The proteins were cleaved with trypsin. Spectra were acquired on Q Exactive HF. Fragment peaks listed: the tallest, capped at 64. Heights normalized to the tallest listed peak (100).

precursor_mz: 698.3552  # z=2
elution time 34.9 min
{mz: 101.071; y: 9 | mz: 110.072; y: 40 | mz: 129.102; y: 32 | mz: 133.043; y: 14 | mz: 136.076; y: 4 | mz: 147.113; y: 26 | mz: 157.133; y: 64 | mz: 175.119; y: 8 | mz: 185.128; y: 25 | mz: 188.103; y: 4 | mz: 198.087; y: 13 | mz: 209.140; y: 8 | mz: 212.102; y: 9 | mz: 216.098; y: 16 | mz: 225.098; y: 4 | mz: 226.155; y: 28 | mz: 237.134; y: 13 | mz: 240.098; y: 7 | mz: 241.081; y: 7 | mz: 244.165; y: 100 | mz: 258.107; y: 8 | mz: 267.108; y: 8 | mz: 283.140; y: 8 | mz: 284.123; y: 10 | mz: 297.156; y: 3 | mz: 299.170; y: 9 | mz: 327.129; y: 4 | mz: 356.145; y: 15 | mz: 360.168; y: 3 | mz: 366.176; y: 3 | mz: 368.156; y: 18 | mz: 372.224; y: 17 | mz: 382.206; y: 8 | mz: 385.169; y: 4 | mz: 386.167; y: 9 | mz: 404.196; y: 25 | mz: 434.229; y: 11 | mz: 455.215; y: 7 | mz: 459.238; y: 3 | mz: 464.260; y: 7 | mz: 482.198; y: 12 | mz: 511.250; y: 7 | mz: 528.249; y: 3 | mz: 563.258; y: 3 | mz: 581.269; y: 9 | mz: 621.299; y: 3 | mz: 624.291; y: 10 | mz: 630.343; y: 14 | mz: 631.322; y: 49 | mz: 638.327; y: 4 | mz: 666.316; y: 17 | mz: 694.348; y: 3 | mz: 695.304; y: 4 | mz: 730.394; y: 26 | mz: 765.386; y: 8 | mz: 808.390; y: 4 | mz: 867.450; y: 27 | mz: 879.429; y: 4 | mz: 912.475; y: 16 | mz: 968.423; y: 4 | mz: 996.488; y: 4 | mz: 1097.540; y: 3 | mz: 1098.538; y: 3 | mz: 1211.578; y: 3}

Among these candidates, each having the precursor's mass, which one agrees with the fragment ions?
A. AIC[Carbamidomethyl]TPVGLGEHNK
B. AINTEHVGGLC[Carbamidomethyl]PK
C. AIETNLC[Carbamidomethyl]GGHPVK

AINTEHVGGLC[Carbamidomethyl]PK, listed as B. Tally of matched b and y ions: 3 for A, 15 for B and 5 for C.

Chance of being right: 99%
Fragment ions: 110.072 -> imm(H) | 129.102 -> y1-H2O | 133.043 -> imm(C(cam)) | 147.113 -> y1 | 157.133 -> a2 | 185.128 -> b2 | 188.103 -> int(NT-CO) | 198.087 -> int(NT-H2O) | 209.140 -> int(HV-CO) | 216.098 -> int(NT) | 226.155 -> y2-H2O | 237.134 -> int(HV) | 244.165 -> y2 | 267.108 -> int(EH) | 299.170 -> b3 | 366.176 -> int(EHV) | 368.156 -> int(TEH) | 382.206 -> b4-H2O | 404.196 -> y3 | 434.229 -> y8++ | 482.198 -> int(NTEH) | 511.250 -> b5-H2O | 631.322 -> y6 | 638.327 -> a6 | 666.316 -> b6 | 730.394 -> y7 | 765.386 -> b7 | 867.450 -> y8 | 879.429 -> b9 | 996.488 -> y9 | 1097.540 -> y10 | 1098.538 -> y10 isotope | 1211.578 -> y11